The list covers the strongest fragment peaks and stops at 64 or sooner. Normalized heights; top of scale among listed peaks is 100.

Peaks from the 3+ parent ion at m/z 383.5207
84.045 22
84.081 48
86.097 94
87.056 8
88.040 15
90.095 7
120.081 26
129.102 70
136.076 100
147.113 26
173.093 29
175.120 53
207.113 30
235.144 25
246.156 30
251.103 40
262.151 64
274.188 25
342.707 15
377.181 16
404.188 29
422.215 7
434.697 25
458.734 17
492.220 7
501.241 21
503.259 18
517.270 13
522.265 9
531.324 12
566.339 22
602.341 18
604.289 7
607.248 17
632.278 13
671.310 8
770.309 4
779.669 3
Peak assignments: y1 at 175.120; y3 at 404.188; y4 at 517.270; b4 at 501.241; b5 at 632.278; y8-18^2 at 522.265; a5 at 604.289; immonium E-18 at 84.045; immonium L/I at 86.097; immonium N at 87.056; immonium D at 88.040
Candidates, best first:
  SREQMINDR - 0.98
PTMs: none | Elemental formula: C44H77N17O17S | Calculated mass: 1147.5404 Da | Error: -0.1 ppm | Bonds covered: 4 of 8 | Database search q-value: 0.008 | From protein: Anaphase-promoting complex subunit CDC26 (Cdc26, Q99JP4) | Taxon: Mus musculus

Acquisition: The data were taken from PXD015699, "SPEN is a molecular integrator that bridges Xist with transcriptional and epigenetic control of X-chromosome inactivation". The sample was taken from Mus musculus. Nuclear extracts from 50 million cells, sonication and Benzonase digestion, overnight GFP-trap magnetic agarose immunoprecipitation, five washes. Sample conditions: material: nuclear extract; extract: GFP-trap immunoprecipitate. Digest: trypsin. MS/MS on Q Exactive HF-X, fragmentation by HCD.